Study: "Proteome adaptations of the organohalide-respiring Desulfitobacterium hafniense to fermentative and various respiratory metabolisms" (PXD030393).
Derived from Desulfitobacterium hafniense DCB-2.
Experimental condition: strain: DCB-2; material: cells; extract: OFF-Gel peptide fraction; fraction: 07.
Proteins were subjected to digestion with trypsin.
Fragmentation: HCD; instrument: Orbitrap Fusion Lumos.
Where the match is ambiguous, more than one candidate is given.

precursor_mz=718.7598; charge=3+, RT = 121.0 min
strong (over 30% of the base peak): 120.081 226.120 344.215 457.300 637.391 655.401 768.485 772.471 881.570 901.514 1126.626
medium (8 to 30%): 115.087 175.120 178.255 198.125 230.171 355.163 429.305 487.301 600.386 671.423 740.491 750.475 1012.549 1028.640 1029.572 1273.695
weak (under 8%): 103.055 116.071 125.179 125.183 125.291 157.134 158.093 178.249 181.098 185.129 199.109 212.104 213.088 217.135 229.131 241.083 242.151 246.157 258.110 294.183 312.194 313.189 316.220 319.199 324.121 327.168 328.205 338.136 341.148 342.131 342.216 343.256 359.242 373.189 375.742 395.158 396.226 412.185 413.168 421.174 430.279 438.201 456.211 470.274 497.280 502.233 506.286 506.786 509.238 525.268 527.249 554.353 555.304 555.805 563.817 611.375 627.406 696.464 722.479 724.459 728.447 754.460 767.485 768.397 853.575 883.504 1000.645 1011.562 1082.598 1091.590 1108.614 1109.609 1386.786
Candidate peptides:
  (tmt)-NLPTLIFPQETALGALAR, 0.99
Theoretical neutral mass: 2153.2411 Da | Intensity explained: 89% | Bonds covered: 17 of 17 | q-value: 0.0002
Peak labels:
m/z 120.081: imm(F)
m/z 157.134: internal AL-CO
m/z 158.093: y1-NH3
m/z 175.120: y1
m/z 181.098: internal PT-H2O
m/z 185.129: internal AL
m/z 198.125: internal PQ-CO
m/z 199.109: internal PT
m/z 226.120: internal PQ
m/z 229.131: y2-NH3
m/z 230.171: tag ion
m/z 242.151: internal ALG
m/z 246.157: y2
m/z 258.110: internal QE
m/z 294.183: internal LPT-H2O
m/z 312.194: internal LPT
m/z 313.189: internal ALGA
m/z 316.220: a1
m/z 342.216: y3-NH3
m/z 344.215: b1
m/z 355.163: internal PQE
m/z 359.242: y3
m/z 373.189: internal FPQ
m/z 429.305: a2
m/z 430.279: y4
m/z 456.211: internal PQET
m/z 457.300: b2
m/z 470.274: y5-NH3
m/z 487.301: y5
m/z 502.233: internal FPQE
m/z 506.286: y10-H2O++
m/z 506.786: y10-H2O++ iso1
m/z 527.249: internal PQETA
m/z 554.353: b3
m/z 555.304: y11-NH3++
m/z 555.805: y11-NH3++ iso1
m/z 563.817: y11++
m/z 600.386: y6
m/z 627.406: a4
m/z 637.391: b4-H2O
m/z 655.401: b4
m/z 671.423: y7
m/z 740.491: a5
m/z 750.475: b5-H2O
m/z 754.460: y8-H2O
m/z 768.485: b5
m/z 772.471: y8
m/z 853.575: a6
m/z 881.570: b6
m/z 883.504: y9-H2O
m/z 901.514: y9
m/z 1000.645: a7
m/z 1011.562: y10-H2O
m/z 1012.549: y10-NH3
m/z 1028.640: b7
m/z 1029.572: y10
m/z 1108.614: y11-H2O
m/z 1109.609: y11-NH3
m/z 1126.626: y11
m/z 1273.695: y12
m/z 1386.786: y13